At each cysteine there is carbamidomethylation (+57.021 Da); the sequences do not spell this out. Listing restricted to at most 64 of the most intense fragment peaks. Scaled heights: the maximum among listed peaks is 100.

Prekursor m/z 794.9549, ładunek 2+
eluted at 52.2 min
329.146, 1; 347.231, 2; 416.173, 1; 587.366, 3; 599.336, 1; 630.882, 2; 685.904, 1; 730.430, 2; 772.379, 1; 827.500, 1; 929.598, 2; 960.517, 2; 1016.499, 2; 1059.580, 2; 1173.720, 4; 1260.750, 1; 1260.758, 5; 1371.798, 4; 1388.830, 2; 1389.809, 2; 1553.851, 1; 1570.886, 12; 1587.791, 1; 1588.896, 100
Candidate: EAQSPFLKDLLSIK
Match confidence: 99%
Mods: none; Molecular formula: C73H121N17O22; Theoretical neutral mass: 1587.8872 Da; Intensity explained: 84%; Bonds covered: 7 of 13; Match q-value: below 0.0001; Precursor neutral mass: 1587.895 Da; Residues whose order the peaks leave open: P5-F6, L7-D9, S12-K14
Peak labels: b(3) 329.146; y(3) 347.231; b(4) 416.173; y(10)²⁺ 587.366; y(11)²⁺ 630.882; y(12)-H2O²⁺ 685.904; y(13)²⁺ 730.430; y(8) 929.598; b(9) 1016.499; y(10) 1173.720; y(11) 1260.758; y(12)-NH3 1371.798; y(12) 1388.830; precursor 1588.896

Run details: Origin (species): Chryseobacterium nematophagum. The sample: material: culture supernatant (secreted proteins); time: overnight culture; extract: TCA precipitation. Protease used: trypsin. Source instrument: timsTOF HT.